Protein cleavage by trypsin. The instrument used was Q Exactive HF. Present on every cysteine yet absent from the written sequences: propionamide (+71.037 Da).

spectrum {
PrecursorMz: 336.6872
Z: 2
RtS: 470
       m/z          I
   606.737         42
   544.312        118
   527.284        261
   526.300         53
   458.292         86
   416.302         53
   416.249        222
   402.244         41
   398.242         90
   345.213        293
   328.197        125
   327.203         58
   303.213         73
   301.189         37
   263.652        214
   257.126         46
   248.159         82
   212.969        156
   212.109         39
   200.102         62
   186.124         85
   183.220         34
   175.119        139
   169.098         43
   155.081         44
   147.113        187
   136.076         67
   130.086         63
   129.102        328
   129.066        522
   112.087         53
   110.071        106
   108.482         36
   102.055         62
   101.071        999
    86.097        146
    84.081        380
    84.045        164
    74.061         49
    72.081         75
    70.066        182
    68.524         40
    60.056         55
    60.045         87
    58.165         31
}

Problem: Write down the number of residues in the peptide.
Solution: Its length is 7 residues.

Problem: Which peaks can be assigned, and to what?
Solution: 70.066 imm. P; 74.061 imm. T; 84.045 imm. Q-NH3; 84.081 imm. K-NH3; 101.071 a2; 129.066 b2; 129.102 y1-H2O; 130.086 y1-NH3; 147.113 y1; 169.098 internal AP; 200.102 internal AQ; 248.159 y2; 257.126 b3; 263.652 y5-H2O²⁺; 327.203 y3-H2O; 345.213 y3; 398.242 y4-H2O; 416.249 y4; 526.300 y5-H2O; 527.284 y5-NH3; 544.312 y5

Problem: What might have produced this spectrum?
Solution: GAQAPTK, almost certain

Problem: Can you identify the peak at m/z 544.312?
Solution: m/z 544.312 = y5; the last 5 residues (QAPTK), charge 1+.